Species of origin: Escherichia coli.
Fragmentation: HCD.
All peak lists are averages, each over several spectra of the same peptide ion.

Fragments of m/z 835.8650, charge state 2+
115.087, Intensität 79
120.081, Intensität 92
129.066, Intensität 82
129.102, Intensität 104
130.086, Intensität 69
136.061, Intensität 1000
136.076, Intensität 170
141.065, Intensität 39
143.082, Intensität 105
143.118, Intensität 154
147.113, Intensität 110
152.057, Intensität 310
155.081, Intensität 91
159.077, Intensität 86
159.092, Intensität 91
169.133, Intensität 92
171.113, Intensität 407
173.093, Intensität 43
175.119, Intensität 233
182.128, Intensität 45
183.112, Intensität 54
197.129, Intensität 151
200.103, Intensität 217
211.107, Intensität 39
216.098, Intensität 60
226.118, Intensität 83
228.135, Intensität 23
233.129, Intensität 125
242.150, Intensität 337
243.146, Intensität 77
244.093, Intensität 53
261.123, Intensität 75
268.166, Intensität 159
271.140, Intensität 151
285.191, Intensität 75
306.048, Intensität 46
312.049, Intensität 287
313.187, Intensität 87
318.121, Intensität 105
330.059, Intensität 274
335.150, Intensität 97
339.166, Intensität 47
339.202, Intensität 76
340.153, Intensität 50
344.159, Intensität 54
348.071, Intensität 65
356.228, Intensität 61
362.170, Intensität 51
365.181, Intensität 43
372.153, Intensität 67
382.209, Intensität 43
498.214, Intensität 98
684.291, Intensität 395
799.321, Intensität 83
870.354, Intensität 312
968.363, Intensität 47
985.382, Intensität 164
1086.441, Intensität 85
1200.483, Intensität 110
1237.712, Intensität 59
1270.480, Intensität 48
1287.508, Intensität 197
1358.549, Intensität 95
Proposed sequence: IGAAASNTN[Deamidated]ADWYC[Carbamidomethyl]R - firm
Theoretical neutral mass: 1669.7155 Da | Intensity explained: 52%
Assignments: y1 (175.119) | y2 (335.150) | y3 (498.214) | y4 (684.291) | y5 (799.321) | y6 (870.354) | y7 (985.382) | y8 (1086.441) | y9 (1200.483) | y10 (1287.508) | y11 (1358.549) | b2 (171.113) | b3 (242.150) | b4 (313.187) | y2-NH3 (318.121) | y7-NH3 (968.363) | y10-NH3 (1270.480) | a2 (143.118) | a4 (285.191) | int. AA-CO (115.087) | int. GA (129.066) | int. AS-H2O (141.065) | int. AA (143.082) | int. AS (159.077) | int. GAA (200.103) | int. NT (216.098) | int. GAAA (271.140) | int. AASN (344.159) | imm(Y) (136.076) | imm(W) (159.092)